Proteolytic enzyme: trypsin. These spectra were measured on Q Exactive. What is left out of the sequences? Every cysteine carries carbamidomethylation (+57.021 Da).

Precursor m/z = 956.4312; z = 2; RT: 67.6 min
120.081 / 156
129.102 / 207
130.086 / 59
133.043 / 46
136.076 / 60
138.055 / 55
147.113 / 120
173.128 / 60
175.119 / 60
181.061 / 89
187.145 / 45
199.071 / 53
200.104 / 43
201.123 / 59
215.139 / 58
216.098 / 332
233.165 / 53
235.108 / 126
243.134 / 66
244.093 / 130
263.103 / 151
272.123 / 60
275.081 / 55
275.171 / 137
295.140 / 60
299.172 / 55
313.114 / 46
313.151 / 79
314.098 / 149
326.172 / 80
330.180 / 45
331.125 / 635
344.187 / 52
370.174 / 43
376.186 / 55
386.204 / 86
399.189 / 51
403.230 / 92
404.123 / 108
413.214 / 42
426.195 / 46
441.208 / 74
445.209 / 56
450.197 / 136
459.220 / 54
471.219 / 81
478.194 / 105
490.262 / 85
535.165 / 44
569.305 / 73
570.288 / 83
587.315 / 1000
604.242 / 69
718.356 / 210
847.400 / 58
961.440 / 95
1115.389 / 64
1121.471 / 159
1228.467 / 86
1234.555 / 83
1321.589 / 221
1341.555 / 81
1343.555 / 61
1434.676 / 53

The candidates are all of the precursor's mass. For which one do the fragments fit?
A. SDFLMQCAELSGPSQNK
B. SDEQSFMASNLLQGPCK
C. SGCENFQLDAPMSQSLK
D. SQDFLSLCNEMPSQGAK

Option D. In terms of matched b and y ions, the counts are 1 for A, 1 for B, 1 for C and 15 for D.

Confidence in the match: confident
Assigned peaks:
| m/z | ion |
|---|---|
| 120.081 | imm(F) |
| 129.102 | y1-H2O |
| 130.086 | y1-NH3 |
| 133.043 | imm(C(cam)) |
| 147.113 | y1 |
| 199.071 | b2-NH3 |
| 201.123 | y2-NH3 |
| 216.098 | b2 |
| 235.108 | internal DF-CO |
| 244.093 | internal QD |
| 263.103 | internal DF |
| 275.081 | internal CN |
| 275.171 | y3 |
| 295.140 | internal PSQ-H2O |
| 313.114 | b3-H2O |
| 313.151 | internal PSQ |
| 314.098 | b3-NH3 |
| 331.125 | b3 |
| 370.174 | internal PSQG |
| 376.186 | internal DFL |
| 386.204 | y4-NH3 |
| 403.230 | y4 |
| 404.123 | internal CNE |
| 441.208 | internal PSQGA |
| 450.197 | a4 |
| 478.194 | b4 |
| 490.262 | y5 |
| 535.165 | internal CNEM |
| 569.305 | y6-H2O |
| 570.288 | y6-NH3 |
| 587.315 | y6 |
| 718.356 | y7 |
| 847.400 | y8 |
| 961.440 | y9 |
| 1121.471 | y10 |
| 1234.555 | y11 |
| 1321.589 | y12 |
| 1434.676 | y13 |